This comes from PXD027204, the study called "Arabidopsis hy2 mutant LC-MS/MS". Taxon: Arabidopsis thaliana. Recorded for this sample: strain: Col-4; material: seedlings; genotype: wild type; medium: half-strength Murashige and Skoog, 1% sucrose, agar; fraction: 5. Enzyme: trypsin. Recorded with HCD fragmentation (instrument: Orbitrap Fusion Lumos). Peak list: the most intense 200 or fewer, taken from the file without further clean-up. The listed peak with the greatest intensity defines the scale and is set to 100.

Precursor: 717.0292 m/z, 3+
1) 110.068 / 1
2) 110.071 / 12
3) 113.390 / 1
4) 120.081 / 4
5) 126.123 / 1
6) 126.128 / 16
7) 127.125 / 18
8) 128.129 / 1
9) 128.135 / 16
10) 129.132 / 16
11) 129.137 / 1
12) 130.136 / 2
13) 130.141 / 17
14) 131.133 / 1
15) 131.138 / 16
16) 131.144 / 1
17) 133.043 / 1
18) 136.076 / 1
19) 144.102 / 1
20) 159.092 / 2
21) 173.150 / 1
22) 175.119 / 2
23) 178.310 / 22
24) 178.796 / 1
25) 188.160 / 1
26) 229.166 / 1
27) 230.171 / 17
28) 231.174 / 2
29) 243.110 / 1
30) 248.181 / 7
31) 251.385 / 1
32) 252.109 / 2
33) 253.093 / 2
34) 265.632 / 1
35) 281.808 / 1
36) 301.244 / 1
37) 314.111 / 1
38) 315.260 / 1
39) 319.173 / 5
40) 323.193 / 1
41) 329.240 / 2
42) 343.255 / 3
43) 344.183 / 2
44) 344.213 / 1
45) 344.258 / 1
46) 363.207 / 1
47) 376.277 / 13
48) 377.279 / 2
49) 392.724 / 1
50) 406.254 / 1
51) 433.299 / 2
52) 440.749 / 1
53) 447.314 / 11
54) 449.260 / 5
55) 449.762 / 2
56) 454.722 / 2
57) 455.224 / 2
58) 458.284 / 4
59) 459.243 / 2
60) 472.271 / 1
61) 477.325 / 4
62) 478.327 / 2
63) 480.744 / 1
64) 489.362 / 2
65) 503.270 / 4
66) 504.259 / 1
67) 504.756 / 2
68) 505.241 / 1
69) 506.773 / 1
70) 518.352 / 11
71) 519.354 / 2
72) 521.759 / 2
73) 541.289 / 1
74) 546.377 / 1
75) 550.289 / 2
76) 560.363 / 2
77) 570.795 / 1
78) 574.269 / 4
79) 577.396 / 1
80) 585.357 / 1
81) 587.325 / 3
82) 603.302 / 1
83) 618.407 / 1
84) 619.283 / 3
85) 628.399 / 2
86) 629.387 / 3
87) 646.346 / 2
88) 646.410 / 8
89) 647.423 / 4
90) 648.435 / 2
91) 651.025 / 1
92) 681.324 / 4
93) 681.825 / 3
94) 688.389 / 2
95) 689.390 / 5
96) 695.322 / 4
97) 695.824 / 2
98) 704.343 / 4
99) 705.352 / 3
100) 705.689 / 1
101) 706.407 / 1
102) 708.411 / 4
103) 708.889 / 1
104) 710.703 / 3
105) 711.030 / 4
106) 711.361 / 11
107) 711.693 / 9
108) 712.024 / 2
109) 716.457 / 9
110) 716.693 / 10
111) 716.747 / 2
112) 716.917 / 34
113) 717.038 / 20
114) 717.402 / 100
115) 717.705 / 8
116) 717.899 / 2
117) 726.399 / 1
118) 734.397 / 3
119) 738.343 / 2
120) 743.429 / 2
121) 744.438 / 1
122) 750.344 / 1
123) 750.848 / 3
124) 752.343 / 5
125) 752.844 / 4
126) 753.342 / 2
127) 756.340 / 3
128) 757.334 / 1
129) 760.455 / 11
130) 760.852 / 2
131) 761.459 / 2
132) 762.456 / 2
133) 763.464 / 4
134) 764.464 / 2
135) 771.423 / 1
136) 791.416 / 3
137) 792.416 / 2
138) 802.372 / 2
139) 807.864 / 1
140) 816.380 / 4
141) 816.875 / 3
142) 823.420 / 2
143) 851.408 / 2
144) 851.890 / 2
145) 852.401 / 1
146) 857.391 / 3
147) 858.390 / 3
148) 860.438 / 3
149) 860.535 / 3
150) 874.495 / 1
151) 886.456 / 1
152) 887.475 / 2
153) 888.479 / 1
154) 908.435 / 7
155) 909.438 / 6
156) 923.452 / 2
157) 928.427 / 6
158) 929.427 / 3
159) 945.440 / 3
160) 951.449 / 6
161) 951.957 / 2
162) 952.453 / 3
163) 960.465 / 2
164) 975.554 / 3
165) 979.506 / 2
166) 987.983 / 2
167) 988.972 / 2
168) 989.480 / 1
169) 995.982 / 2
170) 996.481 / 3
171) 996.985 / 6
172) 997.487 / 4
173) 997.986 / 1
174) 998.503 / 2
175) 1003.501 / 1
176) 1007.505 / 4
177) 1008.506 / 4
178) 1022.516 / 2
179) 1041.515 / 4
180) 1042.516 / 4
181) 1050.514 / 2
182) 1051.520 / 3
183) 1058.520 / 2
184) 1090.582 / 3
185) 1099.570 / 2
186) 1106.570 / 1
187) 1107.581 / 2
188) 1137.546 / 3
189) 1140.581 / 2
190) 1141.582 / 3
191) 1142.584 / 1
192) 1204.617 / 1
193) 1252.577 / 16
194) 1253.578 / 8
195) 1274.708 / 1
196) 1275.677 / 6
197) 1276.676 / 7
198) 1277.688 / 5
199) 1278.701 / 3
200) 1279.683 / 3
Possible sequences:
1. (tmt)-LDEFGC(cam)VSDHNQAAK(tmt) | 0.99
Precursor error: -0.8 ppm
Explained intensity: 41%
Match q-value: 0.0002
Assignments: 376.277 is y1, 447.314 is y2, 518.352 is y3, 646.410 is y4, 760.455 is y5, 449.260 is y6 2+, 506.773 is y7 2+, 1099.570 is y8, 550.289 is y8 2+, 343.255 is b1, 458.284 is b2, 587.325 is b3, 734.397 is b4, 791.416 is b5, 951.449 is b6, 1050.514 is b7, 1137.546 is b8, 1252.577 is b9, 695.322 is b10 2+, 752.343 is b11 2+, 816.380 is b12 2+, 851.890 is b13 2+, 628.399 is y4-H2O, 629.387 is y4-NH3, 743.429 is y5-NH3, 440.749 is y6-NH3 2+, 541.289 is y8-H2O 2+, 807.864 is b12-NH3 2+, 315.260 is a1, 923.452 is a6, 1022.516 is a7, 711.030 is p-H2O 3+, 711.361 is p-NH3 3+, 110.071 is imm. H, 120.081 is imm. F, 133.043 is imm. C(cam), 230.171 is whole tag, 126.123 is reporter ion, 126.128 is reporter ion, 127.125 is reporter ion, 128.129 is reporter ion, 128.135 is reporter ion, 129.132 is reporter ion, 129.137 is reporter ion, 130.136 is reporter ion, 130.141 is reporter ion, 131.133 is reporter ion, 131.138 is reporter ion, 131.144 is reporter ion, 231.174 is whole tag iso1, 344.258 is b1 iso1, 377.279 is y1 iso1, 449.762 is y6 2+ iso1, 519.354 is y3 iso1, 695.824 is b10 2+ iso1, 711.693 is p-NH3 3+ iso1, 712.024 is p-NH3 3+ iso2, 744.438 is y5-NH3 iso1, 752.844 is b11 2+ iso1, 753.342 is b11 2+ iso2, 761.459 is y5 iso1, 792.416 is b5 iso1, 816.875 is b12 2+ iso1, 952.453 is b6 iso1, 1253.578 is b9 iso1
Further peaks fit a co-eluting peptide: (tmt)-NDDLEELK(tmt) [z=2] - 459.243 is b2, 489.362 is y2, 574.269 is b3, 618.407 is y3, 860.535 is y5, 945.440 is b6, 975.554 is y6, 1058.520 is b7, 1090.582 is y7